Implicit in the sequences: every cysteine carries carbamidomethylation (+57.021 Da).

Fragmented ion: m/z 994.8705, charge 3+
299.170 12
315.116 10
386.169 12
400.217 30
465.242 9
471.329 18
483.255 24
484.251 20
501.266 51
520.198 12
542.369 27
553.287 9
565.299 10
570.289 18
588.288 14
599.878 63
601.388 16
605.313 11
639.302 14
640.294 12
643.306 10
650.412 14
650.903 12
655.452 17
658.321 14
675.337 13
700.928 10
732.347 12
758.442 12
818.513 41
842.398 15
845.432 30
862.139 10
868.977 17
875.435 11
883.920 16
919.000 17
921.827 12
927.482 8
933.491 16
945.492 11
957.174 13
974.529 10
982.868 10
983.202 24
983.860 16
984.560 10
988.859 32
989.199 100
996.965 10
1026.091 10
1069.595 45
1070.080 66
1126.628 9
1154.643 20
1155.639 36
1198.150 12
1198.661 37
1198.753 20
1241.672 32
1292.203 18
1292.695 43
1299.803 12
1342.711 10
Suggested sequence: LANTTSSGISTITYGDTTPALVYIAPVKK (0.99)
Formula: C134H220N32O44
Calculated monoisotopic mass: 2981.5961 Da
Mass error: -2.2 ppm
Share of listed intensity explained: 62%
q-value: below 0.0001
Observed mass: 2981.590 Da
What each peak is:
989.199 precursor-NH3+++
599.878 y(11)++
501.266 b(5)
1069.595 y(20)++
1292.695 y(25)++ isotope
818.513 y(7)
1241.672 y(24)++
988.859 precursor-H2O+++
400.217 b(4)
845.432 b(9)
542.369 y(5)
483.255 b(5)-H2O
1154.643 y(22)++
1198.753 y(11)
1292.203 y(25)++
570.289 b(6)-H2O
471.329 y(4)
655.452 y(6)
919.000 y(17)++
933.491 y(27)+++
650.412 y(12)++
588.288 b(6)
675.337 b(7)
957.174 y(28)+++
732.347 b(8)
299.170 b(3)
1299.803 y(12)
758.442 y(14)++
1198.150 y(23)++
1026.091 y(19)++
1342.711 y(26)++
700.928 y(13)++

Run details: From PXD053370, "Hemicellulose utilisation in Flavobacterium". Sample from Flavobacterium sp. F52. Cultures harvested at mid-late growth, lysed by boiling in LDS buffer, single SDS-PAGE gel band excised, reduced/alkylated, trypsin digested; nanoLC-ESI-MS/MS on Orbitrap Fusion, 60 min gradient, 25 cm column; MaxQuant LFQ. Experimental condition: strain: DSM2064 (UW101); material: whole cells; medium: minimal A medium with glucose. Digested with trypsin. Spectra from Orbitrap Fusion.